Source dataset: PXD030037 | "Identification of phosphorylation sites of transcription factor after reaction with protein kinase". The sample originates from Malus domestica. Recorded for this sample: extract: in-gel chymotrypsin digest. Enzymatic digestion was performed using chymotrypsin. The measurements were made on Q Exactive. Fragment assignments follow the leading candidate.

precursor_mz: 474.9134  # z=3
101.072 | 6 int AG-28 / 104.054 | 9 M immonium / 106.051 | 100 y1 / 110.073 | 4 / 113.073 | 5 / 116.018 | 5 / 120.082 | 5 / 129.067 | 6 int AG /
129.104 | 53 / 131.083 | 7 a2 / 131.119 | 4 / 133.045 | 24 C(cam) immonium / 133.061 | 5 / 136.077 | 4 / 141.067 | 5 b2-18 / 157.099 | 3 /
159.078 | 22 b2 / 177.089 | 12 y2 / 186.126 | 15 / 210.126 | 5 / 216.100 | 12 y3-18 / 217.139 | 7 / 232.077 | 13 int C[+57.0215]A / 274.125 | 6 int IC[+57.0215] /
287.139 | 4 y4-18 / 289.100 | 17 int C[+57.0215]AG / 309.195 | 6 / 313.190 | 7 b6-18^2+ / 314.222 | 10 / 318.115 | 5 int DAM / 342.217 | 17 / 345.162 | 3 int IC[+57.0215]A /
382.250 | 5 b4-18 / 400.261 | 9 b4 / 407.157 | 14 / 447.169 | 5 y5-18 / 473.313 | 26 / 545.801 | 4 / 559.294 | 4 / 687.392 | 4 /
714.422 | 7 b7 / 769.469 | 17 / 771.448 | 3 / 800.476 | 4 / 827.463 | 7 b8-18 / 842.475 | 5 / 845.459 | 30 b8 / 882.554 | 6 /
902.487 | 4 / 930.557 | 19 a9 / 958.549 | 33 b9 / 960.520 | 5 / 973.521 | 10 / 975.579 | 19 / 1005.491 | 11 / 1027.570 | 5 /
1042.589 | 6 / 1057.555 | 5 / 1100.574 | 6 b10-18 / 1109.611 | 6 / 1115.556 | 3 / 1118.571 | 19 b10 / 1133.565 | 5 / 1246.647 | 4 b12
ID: GTKIKDAMIC[+57.0215]AGAS [near certain]
Theoretical neutral mass: 1421.7007 Da
Precursor error: +12.4 ppm
Share of listed intensity explained: 56%
Bonds covered: 8 of 13
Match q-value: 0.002
Organism: Bos taurus
Measured neutral mass: 1421.718 Da
Specificity: one end was not made by the enzyme